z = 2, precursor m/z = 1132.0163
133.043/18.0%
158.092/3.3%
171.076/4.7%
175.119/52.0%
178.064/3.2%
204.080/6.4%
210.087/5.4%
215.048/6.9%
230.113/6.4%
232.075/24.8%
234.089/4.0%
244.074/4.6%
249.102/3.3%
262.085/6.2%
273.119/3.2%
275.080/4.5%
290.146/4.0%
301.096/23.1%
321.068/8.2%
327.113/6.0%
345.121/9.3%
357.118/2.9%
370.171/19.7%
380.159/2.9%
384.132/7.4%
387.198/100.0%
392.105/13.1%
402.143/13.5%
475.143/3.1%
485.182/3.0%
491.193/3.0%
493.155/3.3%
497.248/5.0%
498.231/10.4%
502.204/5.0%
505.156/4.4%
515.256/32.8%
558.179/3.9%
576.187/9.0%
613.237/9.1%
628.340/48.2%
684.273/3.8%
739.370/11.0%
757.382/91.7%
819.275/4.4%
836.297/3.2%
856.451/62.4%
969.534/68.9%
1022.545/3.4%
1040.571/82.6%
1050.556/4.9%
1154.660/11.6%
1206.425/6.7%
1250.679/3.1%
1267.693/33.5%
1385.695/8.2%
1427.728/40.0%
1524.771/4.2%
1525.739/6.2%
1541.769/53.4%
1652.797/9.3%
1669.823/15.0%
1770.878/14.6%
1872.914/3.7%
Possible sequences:
#1 AC[Carbamidomethyl]C[Carbamidomethyl]TTQNC[Carbamidomethyl]NLALVELQPDR | very high
Modifications: carbamidomethylation on C2, carbamidomethylation on C3 and carbamidomethylation on C8; Formula: C90H151N29O33S3; Calculated mass: 2262.0191 Da; Neutral mass: 2262.018 Da
Matched peaks: 175.119 y1; 290.146 y2; 387.198 y3; 515.256 y4; 628.340 y5; 757.382 y6; 856.451 y7; 969.534 y8; 1040.571 y9; 1267.693 y11; 1427.728 y12; 1541.769 y13; 1669.823 y14; 1770.878 y15; 232.075 b2; 392.105 b3; 493.155 b4; 836.297 b7; 158.092 y1-17; 273.119 y2-17; 370.171 y3-17; 497.248 y4-18; 498.231 y4-17; 739.370 y6-18; 1250.679 y11-17; 1652.797 y14-17; 475.143 b4-18; 576.187 b5-18; 819.275 b7-17; 1206.425 b10-17; 204.080 a2; 230.113 int TQ; 234.089 int C[Carbamidomethyl]T-28; 244.074 int C[Carbamidomethyl]T-18; 262.085 int C[Carbamidomethyl]T; 275.080 int NC[Carbamidomethyl]; 321.068 int C[Carbamidomethyl]C[Carbamidomethyl]; 491.193 int C[Carbamidomethyl]TTQ; 502.204 int NC[Carbamidomethyl]NL; 133.043 immonium C(cam)

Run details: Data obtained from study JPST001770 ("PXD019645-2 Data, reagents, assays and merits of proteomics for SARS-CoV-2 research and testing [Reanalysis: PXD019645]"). Proteins were subjected to digestion with trypsin. The mass spectrometer used for acquisition was Orbitrap Fusion Lumos.